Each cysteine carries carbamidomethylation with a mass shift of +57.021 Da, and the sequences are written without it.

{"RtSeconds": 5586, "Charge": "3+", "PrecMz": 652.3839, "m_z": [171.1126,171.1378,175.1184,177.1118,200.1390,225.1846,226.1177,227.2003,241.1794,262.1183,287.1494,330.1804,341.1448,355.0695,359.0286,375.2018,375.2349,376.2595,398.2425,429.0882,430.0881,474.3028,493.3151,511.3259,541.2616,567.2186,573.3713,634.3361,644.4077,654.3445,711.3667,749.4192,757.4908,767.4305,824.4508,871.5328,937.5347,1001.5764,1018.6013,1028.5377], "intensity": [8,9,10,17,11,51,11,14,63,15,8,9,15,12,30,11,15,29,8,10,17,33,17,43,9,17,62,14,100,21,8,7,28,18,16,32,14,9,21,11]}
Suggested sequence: VAPQDTVLLFNIAVVLSR - secure
Modified residues: none
Chemical formula: C90H151N23O25
Backbone bonds with an ion: 11 of 17
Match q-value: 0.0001
Organism: Drosophila melanogaster
Observed mass: 1954.130 Da
Order not fixed by the main ion series: V1-A2, P3-V7, L16-S17
Matched peaks:
mz,ion
175.1184,y1
375.2349,y3
474.3028,y4
573.3713,y5
644.4077,y6
757.4908,y7
871.5328,y8
1018.6013,y9
171.1126,b2
711.3667,b7
824.4508,b8
937.5347,b9
1001.5764,y9-NH3
226.1177,internal-PQ
262.1183,internal-FN
341.1448,internal-PQD
375.2018,internal-LFN
398.2425,internal-NIAV
541.2616,internal-PQDTV
654.3445,internal-PQDTVL

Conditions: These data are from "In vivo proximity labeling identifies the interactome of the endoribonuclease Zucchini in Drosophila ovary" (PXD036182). Sample: Drosophila melanogaster. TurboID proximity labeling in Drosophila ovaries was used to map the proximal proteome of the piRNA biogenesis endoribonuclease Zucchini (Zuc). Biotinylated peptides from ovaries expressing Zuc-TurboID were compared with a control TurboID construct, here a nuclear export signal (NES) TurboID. The sample: material: ovary; genotype: transgenic Zucchini-TurboID; treatment: bait: Zucchini-TurboID; extract: streptavidin-enriched biotinylated peptides. The digest was prepared with trypsin. How were the spectra acquired? On Orbitrap Eclipse, using HCD.